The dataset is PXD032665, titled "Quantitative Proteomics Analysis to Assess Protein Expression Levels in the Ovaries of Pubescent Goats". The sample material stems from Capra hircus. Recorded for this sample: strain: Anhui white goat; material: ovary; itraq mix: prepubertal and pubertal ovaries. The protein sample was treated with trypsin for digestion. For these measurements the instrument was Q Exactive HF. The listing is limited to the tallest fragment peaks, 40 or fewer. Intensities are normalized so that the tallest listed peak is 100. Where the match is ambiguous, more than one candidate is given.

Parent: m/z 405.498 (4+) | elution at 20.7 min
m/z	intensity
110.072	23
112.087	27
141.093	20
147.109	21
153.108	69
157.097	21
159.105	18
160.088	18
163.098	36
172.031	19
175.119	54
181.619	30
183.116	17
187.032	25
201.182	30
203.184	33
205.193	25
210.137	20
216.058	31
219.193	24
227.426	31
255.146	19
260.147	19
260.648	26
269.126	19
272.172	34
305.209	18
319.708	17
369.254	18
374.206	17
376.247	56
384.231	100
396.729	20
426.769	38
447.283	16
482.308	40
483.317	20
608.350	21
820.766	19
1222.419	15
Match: [iTRAQ8plex]-K[iTRAQ8plex]DERPIPR (confident)
Mods: an iTRAQ 8-plex tag on the N-terminus and an iTRAQ 8-plex tag on K1 | Monoisotopic mass: 1617.9776 Da | Explained intensity: 31% | Measured neutral mass: 1617.963 Da | Residues whose order the peaks leave open: P5-I6
Fragment assignments: imm(R-NH3) at 112.087, y1 at 175.119, y2-NH3 at 255.146, y2 at 272.172, y5 2+ at 319.708, b1 2+ at 369.254, y6 2+ at 384.231, b2 2+ at 426.769, y4 at 482.308